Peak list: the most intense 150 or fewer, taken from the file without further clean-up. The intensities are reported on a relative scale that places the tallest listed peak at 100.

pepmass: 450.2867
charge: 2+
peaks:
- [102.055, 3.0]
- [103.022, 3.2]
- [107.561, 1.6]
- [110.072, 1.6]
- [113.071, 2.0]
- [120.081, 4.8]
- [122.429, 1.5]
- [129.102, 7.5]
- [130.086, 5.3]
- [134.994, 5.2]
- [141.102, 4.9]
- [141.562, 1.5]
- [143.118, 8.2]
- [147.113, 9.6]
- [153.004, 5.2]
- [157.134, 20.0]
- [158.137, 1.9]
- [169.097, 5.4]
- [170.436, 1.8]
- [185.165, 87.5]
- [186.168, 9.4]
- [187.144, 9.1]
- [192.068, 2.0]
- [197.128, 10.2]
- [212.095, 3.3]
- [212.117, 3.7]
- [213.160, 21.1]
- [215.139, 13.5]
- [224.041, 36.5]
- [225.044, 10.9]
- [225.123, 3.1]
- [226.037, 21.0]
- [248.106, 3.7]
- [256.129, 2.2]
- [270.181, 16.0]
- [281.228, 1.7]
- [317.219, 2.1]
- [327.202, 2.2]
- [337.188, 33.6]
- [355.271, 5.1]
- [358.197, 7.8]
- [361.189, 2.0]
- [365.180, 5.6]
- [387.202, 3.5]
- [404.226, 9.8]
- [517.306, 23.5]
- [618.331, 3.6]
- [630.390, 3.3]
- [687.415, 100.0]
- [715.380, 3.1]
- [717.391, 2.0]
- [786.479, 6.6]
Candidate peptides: {"LVGIITNR[Methyl]": "85%", "something unlisted": "15%"}
Modified residues: methylation on R8; Formula: C40H74N12O11; Share of listed intensity explained: 56%; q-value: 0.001; Protein: Inosine-5'-monophosphate dehydrogenase (guaB, P21879); Protein positions: 134-141; Measured neutral mass: 898.559 Da
Peak annotations: y3 = 404.226; y4 = 517.306; y5 = 630.390; y6 = 687.415; y7 = 786.479; b2 = 213.160; b3 = 270.181; y3-NH3 = 387.202; a2 = 185.165; int IT-CO = 187.144; int IT-H2O = 197.128; int IT = 215.139; a2 iso1 = 186.168

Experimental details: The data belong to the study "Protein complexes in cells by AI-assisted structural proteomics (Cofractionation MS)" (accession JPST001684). Material from Bacillus subtilis subsp. subtilis str. 168 was analysed. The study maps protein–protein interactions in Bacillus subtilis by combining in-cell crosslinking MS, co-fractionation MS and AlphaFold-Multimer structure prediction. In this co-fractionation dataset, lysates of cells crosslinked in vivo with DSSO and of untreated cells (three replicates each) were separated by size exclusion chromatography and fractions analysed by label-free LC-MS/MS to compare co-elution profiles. Recorded for this sample: strain: 168. The proteins were cleaved with trypsin. Instrument used: Q Exactive.